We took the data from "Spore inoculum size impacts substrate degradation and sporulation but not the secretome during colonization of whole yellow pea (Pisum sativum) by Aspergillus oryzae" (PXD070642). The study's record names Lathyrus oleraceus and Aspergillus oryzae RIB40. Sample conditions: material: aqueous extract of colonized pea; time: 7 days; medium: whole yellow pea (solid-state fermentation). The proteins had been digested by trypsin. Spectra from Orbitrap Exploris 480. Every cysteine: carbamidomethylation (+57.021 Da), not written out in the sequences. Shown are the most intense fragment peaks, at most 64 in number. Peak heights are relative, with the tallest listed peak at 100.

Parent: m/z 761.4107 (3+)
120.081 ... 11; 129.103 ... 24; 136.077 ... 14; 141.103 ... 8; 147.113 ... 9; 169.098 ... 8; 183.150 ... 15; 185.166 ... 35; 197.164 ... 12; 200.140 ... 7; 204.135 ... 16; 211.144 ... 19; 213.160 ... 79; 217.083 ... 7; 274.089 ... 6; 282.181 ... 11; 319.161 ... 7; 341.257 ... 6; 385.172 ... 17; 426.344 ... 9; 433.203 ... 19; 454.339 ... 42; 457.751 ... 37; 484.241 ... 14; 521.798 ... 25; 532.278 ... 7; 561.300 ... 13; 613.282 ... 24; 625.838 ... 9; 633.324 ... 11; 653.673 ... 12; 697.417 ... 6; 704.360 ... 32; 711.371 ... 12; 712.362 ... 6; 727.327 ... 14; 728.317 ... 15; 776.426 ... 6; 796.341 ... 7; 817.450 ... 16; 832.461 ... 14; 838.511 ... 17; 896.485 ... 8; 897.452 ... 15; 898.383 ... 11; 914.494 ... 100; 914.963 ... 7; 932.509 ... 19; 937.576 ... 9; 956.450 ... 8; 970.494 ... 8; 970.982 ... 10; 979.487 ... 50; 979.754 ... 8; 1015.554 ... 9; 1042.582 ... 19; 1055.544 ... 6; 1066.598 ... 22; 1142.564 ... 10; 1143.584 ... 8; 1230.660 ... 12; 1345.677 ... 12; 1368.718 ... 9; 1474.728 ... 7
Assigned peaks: 147.113 [y1]; 204.135 [y2]; 319.161 [y3]; 433.203 [y4]; 532.278 [y5]; 633.324 [y6]; 704.360 [y7]; 817.450 [y8]; 914.494 [y9]; 457.751 [y9^2]; 1015.554 [y10]; 1345.677 [y13]; 914.963 [y18^2]; 341.257 [b3]; 454.339 [b4]; 838.511 [b8]; 937.576 [b9]; 1066.598 [b10]; 1368.718 [b13]; 129.103 [y1-H2O]; 896.485 [y9-H2O]; 897.452 [y9-NH3]; 211.144 [b2-NH3]; 625.838 [b12-NH3^2]; 426.344 [a4]; 141.103 [internal-PA-CO]; 169.098 [internal-PA]; 185.166 [internal-VL-CO]; 213.160 [internal-VL]; 217.083 [internal-SE]; 282.181 [internal-IPA]; 385.172 [internal-PASE]; 484.241 [internal-PASEV]; 613.282 [internal-PASEVE]
Putative peptide: KVLIPASEVENSTPLATVNN[Deamidated]GK
Estimated confidence: 0.98
Modifications: deamidation on N20
Intensity explained: 64%
Backbone bonds with an ion: 15 of 21
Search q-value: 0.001
Protein: SspA (sspA, C5H8J4)
Location: 209-230
Neutral mass: 2281.210 Da
Order not shown by the fragments: K1-L3, P5-E8, N11-S12